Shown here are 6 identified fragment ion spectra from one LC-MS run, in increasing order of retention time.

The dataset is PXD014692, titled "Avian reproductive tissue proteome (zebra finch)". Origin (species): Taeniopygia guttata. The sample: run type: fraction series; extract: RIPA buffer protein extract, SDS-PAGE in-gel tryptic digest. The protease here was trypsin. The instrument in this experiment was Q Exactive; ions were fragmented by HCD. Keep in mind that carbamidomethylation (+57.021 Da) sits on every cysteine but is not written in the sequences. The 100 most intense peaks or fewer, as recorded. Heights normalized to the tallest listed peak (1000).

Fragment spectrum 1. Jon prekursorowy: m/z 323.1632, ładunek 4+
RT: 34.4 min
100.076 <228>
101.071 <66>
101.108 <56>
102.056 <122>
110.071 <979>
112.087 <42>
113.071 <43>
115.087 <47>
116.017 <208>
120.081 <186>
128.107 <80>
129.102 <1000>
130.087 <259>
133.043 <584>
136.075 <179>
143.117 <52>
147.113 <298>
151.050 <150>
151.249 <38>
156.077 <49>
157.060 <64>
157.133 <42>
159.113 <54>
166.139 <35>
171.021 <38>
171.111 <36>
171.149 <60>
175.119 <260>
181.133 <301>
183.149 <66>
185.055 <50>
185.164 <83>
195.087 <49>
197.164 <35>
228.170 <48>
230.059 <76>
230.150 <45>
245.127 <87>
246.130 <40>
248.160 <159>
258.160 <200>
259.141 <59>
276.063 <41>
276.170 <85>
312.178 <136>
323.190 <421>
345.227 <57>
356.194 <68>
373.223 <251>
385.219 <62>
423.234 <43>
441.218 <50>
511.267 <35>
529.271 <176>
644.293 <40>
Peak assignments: 147.113 [y1], 248.160 [y2], 385.219 [y3], 529.271 [y5], 644.293 [y6], 276.170 [b2], 373.223 [b3], 129.102 [y1-H2O], 130.087 [y1-NH3], 230.150 [y2-H2O], 258.160 [b2-H2O], 259.141 [b2-NH3], 356.194 [b3-NH3], 101.108 [a1], 345.227 [a3], 110.071 [immonium H], 120.081 [immonium F], 133.043 [immonium C(cam)]
Proposed sequence: KFPLCDGSHTK, very strong
Mods: only the fixed ones; Monoisotopic mass: 1288.6234 Da; Error: +0.2 ppm; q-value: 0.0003; Order taken from the database: K1-F2, L4-C5, G7-S8

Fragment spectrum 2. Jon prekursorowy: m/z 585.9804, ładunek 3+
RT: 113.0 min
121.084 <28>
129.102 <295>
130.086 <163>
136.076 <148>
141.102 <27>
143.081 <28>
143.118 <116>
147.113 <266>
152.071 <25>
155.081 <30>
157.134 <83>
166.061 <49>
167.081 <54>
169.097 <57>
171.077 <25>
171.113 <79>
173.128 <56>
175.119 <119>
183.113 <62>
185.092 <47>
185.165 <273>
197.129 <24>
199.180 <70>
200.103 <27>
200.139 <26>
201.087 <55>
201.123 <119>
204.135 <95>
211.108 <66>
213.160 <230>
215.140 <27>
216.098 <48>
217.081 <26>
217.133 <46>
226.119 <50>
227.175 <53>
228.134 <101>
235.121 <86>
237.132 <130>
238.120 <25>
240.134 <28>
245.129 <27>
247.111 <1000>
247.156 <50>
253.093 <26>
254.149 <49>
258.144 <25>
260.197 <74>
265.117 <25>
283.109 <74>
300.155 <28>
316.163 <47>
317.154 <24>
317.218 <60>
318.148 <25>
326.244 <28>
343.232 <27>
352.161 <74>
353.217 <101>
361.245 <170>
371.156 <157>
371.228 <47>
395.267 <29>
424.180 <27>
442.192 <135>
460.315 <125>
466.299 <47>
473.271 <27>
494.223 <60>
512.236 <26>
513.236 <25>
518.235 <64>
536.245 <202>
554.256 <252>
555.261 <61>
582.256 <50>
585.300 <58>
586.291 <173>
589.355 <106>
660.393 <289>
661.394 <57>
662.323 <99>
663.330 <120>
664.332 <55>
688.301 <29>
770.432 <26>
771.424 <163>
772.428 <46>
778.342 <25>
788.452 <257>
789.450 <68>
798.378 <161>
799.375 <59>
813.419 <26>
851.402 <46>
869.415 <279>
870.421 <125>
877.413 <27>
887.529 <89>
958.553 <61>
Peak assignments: 147.113 [y1], 260.197 [y2], 361.245 [y3], 460.315 [y4], 589.355 [y5], 660.393 [y6], 788.452 [y7], 958.553 [y9], 237.132 [b2], 352.161 [b3], 554.256 [b5], 798.378 [b7], 869.415 [b8], 129.102 [y1-H2O], 130.086 [y1-NH3], 343.232 [y3-H2O], 771.424 [y7-NH3], 536.245 [b5-H2O], 317.154 [b6-H2O^2], 851.402 [b8-H2O], 300.155 [internal-TTP], 316.163 [internal-PFA], 555.261 [b5 M+1], 661.394 [y6 M+1], 772.428 [y7-NH3 M+1], 789.450 [y7 M+1], 799.375 [b7 M+1], 870.421 [b8 M+1]
Proposed sequence: VHDTTPFAVQAEVTLK, very strong
Mods: none; Monoisotopic mass: 1754.9203 Da; Error: -0.5 ppm; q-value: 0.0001; Order taken from the database: V1-H2, P6-F7

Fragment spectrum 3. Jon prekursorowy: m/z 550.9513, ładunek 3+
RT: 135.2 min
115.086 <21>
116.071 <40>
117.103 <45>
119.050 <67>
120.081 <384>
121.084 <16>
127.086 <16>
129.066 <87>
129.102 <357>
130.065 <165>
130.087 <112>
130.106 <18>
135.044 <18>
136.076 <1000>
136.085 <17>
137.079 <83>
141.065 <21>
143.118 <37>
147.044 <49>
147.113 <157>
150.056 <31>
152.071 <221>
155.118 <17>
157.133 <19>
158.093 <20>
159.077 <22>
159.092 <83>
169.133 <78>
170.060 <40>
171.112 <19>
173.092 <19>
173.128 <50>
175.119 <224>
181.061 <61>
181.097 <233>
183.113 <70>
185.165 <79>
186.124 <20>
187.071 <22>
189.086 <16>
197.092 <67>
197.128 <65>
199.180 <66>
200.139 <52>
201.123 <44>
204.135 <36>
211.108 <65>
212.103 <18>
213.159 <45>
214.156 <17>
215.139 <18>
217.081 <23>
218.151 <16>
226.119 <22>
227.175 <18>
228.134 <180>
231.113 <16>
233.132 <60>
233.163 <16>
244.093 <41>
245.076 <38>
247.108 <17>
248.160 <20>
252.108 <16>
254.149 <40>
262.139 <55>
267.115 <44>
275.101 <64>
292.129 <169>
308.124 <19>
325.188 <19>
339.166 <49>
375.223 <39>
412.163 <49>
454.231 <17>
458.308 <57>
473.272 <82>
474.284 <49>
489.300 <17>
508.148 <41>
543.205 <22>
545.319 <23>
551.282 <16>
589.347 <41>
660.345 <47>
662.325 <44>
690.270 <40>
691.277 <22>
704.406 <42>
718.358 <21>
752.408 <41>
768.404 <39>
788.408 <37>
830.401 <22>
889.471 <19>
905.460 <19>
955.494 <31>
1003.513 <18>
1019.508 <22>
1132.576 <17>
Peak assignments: 175.119 [y1], 458.308 [y4], 768.404 [y6], 905.460 [y7], 1019.508 [y8], 1132.576 [y9], 292.129 [b2], 158.093 [y1-NH3], 704.406 [y6-CH4SO], 275.101 [b2-NH3], 136.076 [immonium Y], 137.079 [immonium Y M+1]
Proposed sequence: YQVQINHYM[+15.9949]GLIR, strong
Mods: oxidation on M9; Monoisotopic mass: 1649.8348 Da; Error: -1.6 ppm; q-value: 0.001; Order taken from the database: Y1-Q2, V3-Q4, Y8-M9, G10-I12

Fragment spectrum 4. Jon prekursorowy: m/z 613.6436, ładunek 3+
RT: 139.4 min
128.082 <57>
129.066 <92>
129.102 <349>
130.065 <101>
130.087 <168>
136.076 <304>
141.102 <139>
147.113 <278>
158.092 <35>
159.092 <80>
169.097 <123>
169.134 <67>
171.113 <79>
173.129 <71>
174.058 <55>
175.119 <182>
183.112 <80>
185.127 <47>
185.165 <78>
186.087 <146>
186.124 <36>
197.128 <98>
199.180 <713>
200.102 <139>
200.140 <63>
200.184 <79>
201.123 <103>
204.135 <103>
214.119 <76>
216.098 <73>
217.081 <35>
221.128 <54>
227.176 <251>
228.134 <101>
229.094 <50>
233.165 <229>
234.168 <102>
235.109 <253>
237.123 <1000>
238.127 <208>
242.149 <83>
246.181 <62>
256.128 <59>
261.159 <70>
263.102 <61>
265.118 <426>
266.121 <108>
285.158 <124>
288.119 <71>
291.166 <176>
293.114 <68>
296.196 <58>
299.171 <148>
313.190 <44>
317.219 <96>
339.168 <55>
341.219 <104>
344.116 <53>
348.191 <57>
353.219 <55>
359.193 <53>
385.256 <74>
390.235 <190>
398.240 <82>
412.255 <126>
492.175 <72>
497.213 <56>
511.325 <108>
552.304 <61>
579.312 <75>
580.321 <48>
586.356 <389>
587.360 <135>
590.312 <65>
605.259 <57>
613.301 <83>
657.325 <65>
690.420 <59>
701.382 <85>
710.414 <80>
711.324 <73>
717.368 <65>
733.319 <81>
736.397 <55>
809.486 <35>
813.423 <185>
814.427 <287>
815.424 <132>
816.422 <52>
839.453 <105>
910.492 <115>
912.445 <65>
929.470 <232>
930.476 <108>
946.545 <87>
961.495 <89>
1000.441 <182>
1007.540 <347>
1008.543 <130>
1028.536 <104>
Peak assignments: 147.113 [y1], 552.304 [y4], 839.453 [y7], 910.492 [y8], 1007.540 [y9], 492.175 [b5], 605.259 [b6], 733.319 [b7], 129.102 [y1-H2O], 130.087 [y1-NH3], 701.382 [y13-NH3^2], 136.076 [immonium Y], 1008.543 [y9 M+1]
Proposed sequence: GM[+15.9949]SEALQVPASTVEYLK, strong
Mods: oxidation on M2; Monoisotopic mass: 1837.9132 Da; Error: -2.3 ppm; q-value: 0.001; Order taken from the database: G1-A5, S11-V13, E14-L16
Looks chimeric with: LINAVAQVVNNDPVVGSK, charge 3, m/z 613.01; its peaks: 227.176 [b2], 291.166 [y3], 341.219 [b3], 390.235 [y4], 412.255 [b4], 511.325 [b5], 586.356 [y6], 710.414 [b7], 809.486 [b8], 815.424 [y8], 929.470 [y9], 1028.536 [y10]

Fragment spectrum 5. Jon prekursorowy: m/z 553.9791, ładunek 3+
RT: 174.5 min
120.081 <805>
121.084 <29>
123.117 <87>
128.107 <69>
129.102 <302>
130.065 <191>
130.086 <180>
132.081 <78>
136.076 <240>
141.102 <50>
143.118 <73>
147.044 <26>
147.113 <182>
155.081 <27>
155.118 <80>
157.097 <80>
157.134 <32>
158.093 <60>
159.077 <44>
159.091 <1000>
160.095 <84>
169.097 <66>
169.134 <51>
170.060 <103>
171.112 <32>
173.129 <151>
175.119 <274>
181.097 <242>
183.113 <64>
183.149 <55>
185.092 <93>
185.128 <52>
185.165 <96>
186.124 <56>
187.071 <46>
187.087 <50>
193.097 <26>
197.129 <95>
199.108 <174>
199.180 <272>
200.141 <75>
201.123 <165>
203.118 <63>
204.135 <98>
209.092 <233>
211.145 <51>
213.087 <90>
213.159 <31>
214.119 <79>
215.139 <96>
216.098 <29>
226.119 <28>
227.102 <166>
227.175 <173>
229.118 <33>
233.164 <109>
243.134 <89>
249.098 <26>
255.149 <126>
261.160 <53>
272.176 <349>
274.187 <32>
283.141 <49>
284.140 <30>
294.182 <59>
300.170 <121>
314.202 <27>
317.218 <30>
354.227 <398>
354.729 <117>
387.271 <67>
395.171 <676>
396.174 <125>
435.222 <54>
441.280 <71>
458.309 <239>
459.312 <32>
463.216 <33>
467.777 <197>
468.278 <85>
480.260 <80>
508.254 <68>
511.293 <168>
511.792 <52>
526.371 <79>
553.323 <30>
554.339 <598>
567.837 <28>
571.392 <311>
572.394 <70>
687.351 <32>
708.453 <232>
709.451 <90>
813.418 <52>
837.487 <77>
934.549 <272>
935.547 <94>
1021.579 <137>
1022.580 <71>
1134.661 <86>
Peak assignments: 175.119 [y1], 274.187 [y2], 387.271 [y3], 458.309 [y4], 571.392 [y5], 708.453 [y6], 837.487 [y7], 934.549 [y8], 467.777 [y8^2], 1021.579 [y9], 511.293 [y9^2], 1134.661 [y10], 567.837 [y10^2], 227.102 [b2], 158.093 [y1-NH3], 441.280 [y4-NH3], 209.092 [b2-H2O], 395.171 [b3-H2O], 508.254 [b4-H2O], 199.108 [a2], 159.091 [immonium W], 160.095 [immonium W M+1], 396.174 [b3-H2O M+1], 459.312 [y4 M+1], 468.278 [y8^2 M+1], 511.792 [y9^2 M+1], 572.394 [y5 M+1], 709.451 [y6 M+1], 935.547 [y8 M+1], 1022.580 [y9 M+1]
Proposed sequence: EPWLLSPEHLALVR, very strong
Mods: none; Monoisotopic mass: 1658.9144 Da; Error: +0.6 ppm; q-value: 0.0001; Order taken from the database: E1-P2, W3-L4

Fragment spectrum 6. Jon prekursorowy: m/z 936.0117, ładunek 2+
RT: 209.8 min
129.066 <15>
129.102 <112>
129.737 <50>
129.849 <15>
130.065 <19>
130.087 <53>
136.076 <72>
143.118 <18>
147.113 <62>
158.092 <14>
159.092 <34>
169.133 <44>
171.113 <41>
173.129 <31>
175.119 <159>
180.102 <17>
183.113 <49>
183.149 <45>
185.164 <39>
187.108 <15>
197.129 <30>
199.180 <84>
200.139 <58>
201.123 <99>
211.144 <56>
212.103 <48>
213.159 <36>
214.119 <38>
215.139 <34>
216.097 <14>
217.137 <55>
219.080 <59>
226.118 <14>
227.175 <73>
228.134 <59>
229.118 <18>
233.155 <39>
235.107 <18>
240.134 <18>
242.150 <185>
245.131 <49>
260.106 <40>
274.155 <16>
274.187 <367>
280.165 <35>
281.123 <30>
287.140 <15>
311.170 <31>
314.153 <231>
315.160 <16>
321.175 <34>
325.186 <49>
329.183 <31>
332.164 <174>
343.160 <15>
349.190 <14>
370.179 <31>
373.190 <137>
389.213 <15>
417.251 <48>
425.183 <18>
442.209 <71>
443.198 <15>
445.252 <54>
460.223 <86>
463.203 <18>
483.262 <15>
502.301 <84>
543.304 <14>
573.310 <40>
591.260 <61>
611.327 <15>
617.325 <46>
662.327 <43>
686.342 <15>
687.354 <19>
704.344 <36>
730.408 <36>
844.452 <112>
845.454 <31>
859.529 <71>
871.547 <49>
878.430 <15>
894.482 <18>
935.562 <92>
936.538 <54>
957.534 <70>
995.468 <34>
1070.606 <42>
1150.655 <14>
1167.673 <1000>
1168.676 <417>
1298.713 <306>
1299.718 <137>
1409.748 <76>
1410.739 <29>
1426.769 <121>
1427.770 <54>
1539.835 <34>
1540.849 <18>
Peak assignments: 175.119 [y1], 274.187 [y2], 389.213 [y3], 502.301 [y4], 617.325 [y5], 730.408 [y6], 844.452 [y7], 957.534 [y8], 1167.673 [y10], 1298.713 [y11], 1426.769 [y12], 201.123 [b2], 332.164 [b3], 445.252 [b4], 573.310 [b5], 704.344 [b6], 158.092 [y1-NH3], 1150.655 [y10-NH3], 1409.748 [y12-NH3], 183.113 [b2-H2O], 314.153 [b3-H2O], 686.342 [b6-H2O], 173.129 [a2], 417.251 [a4], 183.149 [internal-PL-CO], 199.180 [internal-LL-CO], 200.139 [internal-LN-CO], 211.144 [internal-PL], 217.137 [internal-ML-CO], 219.080 [internal-SM], 227.175 [internal-LL], 228.134 [internal-LN], 229.118 [internal-LD], 242.150 [internal-LQ], 245.131 [internal-ML], 260.106 [internal-QM], 343.160 [internal-NLD], 373.190 [internal-MLQ], 460.223 [internal-SMLQ], 845.454 [y7 M+1], 1168.676 [y10 M+1], 1299.718 [y11 M+1], 1427.770 [y12 M+1]
Proposed sequence: ISMLQMPLLNLDLDVR, very strong
Mods: none; Monoisotopic mass: 1870.0056 Da; Error: +1.7 ppm; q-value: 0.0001; Order taken from the database: I1-S2, P7-L8